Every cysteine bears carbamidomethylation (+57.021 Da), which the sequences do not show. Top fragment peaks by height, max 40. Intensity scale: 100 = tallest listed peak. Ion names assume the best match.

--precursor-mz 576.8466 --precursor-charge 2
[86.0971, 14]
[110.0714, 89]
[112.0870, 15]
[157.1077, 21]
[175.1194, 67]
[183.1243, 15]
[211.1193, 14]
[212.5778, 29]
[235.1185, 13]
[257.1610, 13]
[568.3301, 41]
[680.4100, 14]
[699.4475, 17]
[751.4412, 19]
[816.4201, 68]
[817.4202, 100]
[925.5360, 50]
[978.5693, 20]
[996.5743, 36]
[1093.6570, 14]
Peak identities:
ion	m/z
y(1)	175.1194
y(6)	699.4475
y(8)	925.5360
y(9)	996.5743
b(6)	680.4100
b(7)	751.4412
b(9)	978.5693
y(1)-H2O	157.1077
y(2)-NH3	257.1610
b(2)-NH3	211.1193
precursor-NH3++	568.3301
Imm-L/I	86.0971
Imm-R-NH3	112.0870
Interpretation: RAPEIIAQVR
Assignment confidence: 0.99
PTMs: none | Elemental formula: C50H89N17O14 | Calculated mass: 1151.6775 Da | Matched intensity: 51% | Bond coverage: 6 of 9 | Precursor neutral mass: 1151.679 Da | Order taken from the database: P3-E4, Q8-V9

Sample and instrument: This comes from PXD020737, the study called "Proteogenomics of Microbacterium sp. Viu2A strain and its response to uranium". The sample derives from Microbacterium sp. The sample: strain: Viu2A. The protease used was trypsin. Acquisition was done on Q Exactive HF.